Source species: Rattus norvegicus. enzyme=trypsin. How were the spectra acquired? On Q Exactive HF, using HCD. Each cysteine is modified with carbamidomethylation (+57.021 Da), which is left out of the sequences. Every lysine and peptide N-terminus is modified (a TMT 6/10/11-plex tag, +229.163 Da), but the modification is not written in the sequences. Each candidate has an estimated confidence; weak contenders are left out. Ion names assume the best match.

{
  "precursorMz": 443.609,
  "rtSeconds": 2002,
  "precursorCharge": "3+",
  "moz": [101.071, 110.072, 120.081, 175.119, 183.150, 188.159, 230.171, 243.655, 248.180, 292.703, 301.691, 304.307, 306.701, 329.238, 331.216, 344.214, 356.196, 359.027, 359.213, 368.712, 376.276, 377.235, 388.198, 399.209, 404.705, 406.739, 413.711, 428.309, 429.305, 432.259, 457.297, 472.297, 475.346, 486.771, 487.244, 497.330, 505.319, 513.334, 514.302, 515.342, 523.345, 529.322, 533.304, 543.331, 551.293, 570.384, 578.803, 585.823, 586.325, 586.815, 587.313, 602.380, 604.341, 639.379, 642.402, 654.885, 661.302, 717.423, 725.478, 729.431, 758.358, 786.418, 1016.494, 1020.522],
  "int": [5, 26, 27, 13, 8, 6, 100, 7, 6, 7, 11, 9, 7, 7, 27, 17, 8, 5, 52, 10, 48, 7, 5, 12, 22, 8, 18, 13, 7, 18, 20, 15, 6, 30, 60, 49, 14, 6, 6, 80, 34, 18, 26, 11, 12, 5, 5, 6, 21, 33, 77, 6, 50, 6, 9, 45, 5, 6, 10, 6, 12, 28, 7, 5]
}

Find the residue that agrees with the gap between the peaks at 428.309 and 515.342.
For a gap of 87.033, the match is serine (S), with residue mass 87.032.

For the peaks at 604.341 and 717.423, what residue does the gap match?
Observed difference: 113.082. Matching residue: leucine or isoleucine (L/I). Residue mass: 113.084.

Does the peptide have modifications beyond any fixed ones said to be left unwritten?
None to report.

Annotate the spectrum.
230.171 -> whole tag | 515.342 -> b3 | 587.313 -> y6-NH3 | 359.213 -> y7^2 | 604.341 -> y6 | 497.330 -> b3-H2O | 533.304 -> y5 | 586.325 -> y6-H2O | 432.259 -> y4 | 428.309 -> b2 | 175.119 -> y1 | 725.478 -> b5 | 329.238 -> b1 | 717.423 -> y7

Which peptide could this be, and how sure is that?
VVSPIATTGVR (prob. 99%)

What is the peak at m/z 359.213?
The signal at m/z 359.213 is annotated y7^2: the last 7 residues (IATTGVR), charge 2+.

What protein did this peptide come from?
Regulated endocrine-specific protein 18 (Resp18, P47940), residues 105 to 115.

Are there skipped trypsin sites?
Zero.